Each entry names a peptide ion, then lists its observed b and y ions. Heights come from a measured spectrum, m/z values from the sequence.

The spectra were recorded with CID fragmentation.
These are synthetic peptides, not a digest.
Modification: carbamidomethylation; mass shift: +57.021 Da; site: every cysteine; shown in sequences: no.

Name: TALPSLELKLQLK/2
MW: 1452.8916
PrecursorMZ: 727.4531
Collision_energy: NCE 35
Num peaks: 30
260.197 1 y2
286.176 2 b3
383.229 1 b4
388.255 1 y3
436.284 1 y7++
470.261 1 b5
477.287 1 b9++
492.826 1 y8++
501.340 6 y4
536.342 3 y9++
583.345 2 b6
584.869 100 y10++
597.858 1 b11++
629.434 4 y5
641.411 31 y11++
654.400 1 b12++
676.929 2 y12++
712.388 3 b7
742.519 5 y6
825.472 2 b8
871.561 7 y7
953.567 2 b9
984.645 3 y8
1066.651 2 b10
1071.677 3 y9
1168.730 32 y10
1194.709 4 b11
1281.814 1 y11
1307.793 3 b12
1352.851 1 y12

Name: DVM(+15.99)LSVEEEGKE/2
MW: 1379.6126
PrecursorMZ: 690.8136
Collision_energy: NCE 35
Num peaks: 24
215.103 2 b2
276.155 10 y2
333.177 29 y3
362.138 54 b3
410.190 1 y7++
462.219 29 y4
475.222 35 b4
510.248 5 y9++
562.254 31 b5
583.766 100 y10++
591.262 47 y5
617.287 41 b11++
633.300 22 y11++
661.323 17 b6
720.305 61 y6
790.365 36 b7
819.373 47 y7
906.405 98 y8
919.408 26 b8
1019.489 68 y9
1048.450 47 b9
1105.472 33 b10
1166.525 22 y10
1233.567 49 b11

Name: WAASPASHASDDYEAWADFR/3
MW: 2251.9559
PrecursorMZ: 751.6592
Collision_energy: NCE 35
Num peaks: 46
254.629 1 y4++
258.124 8 b2
322.187 27 y2
329.161 8 b3
347.669 1 y5++
383.188 2 y6++
404.690 1 b8++
416.193 6 b4
437.214 11 y3
440.209 2 b9++
447.709 1 y7++
508.251 34 y4
529.241 2 y8++
541.239 4 b11++
584.283 4 b6
598.752 7 b12++
644.267 17 y10++
671.315 8 b7
680.284 17 b13++
694.331 65 y5
723.302 11 y12++
744.805 7 b14++
765.368 33 y6
780.323 25 b15++
791.831 3 y13++
808.374 6 b8
835.348 13 y14++
873.363 24 b16++
879.411 2 b9
894.410 19 y7
908.882 16 b17++
919.392 71 y16++
966.395 25 b18++
966.443 25 b10
998.427 100 y18++
1039.929 10 b19++
1057.474 5 y8
1081.470 1 b11
1172.501 5 y9
1196.497 2 b12
1287.528 2 y10
1359.560 2 b13
1374.560 3 y11
1488.603 3 b14
1559.640 1 b15
1745.719 1 b16

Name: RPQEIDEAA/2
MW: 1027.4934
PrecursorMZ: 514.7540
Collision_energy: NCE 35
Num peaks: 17
161.092 2 y2
254.161 3 b2
256.135 1 b4++
290.135 1 y3
370.190 1 b6++
382.220 1 b3
405.162 3 y4
434.712 11 b7++
470.230 100 b8++
511.262 1 b4
624.346 5 b5
647.288 1 y6
739.373 3 b6
775.347 2 y7
868.416 12 b7
872.400 1 y8
939.453 3 b8